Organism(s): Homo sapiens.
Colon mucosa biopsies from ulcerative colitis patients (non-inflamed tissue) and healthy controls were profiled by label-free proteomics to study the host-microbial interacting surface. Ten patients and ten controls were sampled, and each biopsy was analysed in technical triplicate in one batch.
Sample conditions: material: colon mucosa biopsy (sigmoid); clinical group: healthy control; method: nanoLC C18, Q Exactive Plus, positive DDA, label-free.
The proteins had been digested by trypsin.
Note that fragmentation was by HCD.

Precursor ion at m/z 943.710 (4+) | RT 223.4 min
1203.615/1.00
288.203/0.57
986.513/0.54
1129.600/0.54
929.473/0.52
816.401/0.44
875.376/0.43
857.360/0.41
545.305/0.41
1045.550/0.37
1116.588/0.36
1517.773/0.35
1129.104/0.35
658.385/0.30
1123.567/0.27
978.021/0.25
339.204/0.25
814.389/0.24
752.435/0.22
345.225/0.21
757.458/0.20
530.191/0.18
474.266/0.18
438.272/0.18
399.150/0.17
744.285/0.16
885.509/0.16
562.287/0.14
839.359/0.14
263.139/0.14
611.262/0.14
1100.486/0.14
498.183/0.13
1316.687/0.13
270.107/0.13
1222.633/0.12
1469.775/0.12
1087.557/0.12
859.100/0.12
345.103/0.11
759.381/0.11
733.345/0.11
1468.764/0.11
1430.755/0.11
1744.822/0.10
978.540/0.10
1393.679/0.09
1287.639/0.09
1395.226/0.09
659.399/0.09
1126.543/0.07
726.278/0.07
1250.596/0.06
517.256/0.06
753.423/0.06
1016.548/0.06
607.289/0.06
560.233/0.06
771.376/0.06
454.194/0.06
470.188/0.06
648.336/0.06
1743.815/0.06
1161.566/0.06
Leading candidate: GIDDNLDEIPDGEMPQVDHLVFVVHGIGPVC[+57.0215]DLR isolated at M+1, probability 85%; something else, probability 15%
PTMs: carbamidomethylation on C31
Calculated monoisotopic mass: 3769.8080 Da
Explained intensity: 39%
Source protein: SEC23-interacting protein (SEC23IP, Q9Y6Y8)
Ions assigned: internal PDG = 270.107 | y2 = 288.203 | internal DDN = 345.103 | internal PDGE = 399.150 | b5-NH3 = 498.183 | internal PDGEM = 530.191 | y10 2+ = 562.287 | b6-NH3 = 611.262 | y6 = 759.381 | y7 = 816.401 | y8 = 929.473 | y9 = 986.513 | y18 2+ = 1016.548 | y10 = 1123.567 | y20 2+ = 1129.104 | y20 2+ M+1 = 1129.600 | y11 = 1222.633 | y23 2+ = 1287.639 | y25 2+ = 1393.679 | y13 = 1468.764 | y13 M+1 = 1469.775